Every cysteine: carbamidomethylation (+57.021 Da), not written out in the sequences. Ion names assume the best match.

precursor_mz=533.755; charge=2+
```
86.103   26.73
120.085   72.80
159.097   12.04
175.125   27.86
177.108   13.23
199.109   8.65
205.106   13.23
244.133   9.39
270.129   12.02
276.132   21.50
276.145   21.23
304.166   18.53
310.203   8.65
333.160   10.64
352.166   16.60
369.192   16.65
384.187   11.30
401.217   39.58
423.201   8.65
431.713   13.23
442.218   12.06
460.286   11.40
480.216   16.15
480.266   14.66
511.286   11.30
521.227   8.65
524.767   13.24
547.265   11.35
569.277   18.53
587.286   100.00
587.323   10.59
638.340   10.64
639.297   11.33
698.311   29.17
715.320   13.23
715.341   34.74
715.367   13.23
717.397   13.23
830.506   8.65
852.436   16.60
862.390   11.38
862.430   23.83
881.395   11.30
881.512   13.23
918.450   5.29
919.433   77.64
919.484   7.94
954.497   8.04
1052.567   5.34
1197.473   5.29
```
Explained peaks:
ion	m/z
internal-FQ	276.132
y2	304.166
b3	352.166
y3-NH3	384.187
y3	401.217
y6-NH3^2+	423.201
y6^2+	431.713
b4	480.216
y4-H2O	569.277
y4	587.286
y5	715.341
y6	862.430
y7	919.433
Peptide call: FGFQWPER
Reliability: 99%
PTMs: none; Theoretical neutral mass: 1065.5032 Da; Cleavages seen: 6 of 7

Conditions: The sample originates from Homo sapiens. Experimental condition: strain: induced pluripotent stem cell line 606A1, passage 46; material: cell lysate. The protease here was trypsin. Acquisition was done on TripleTOF 5600.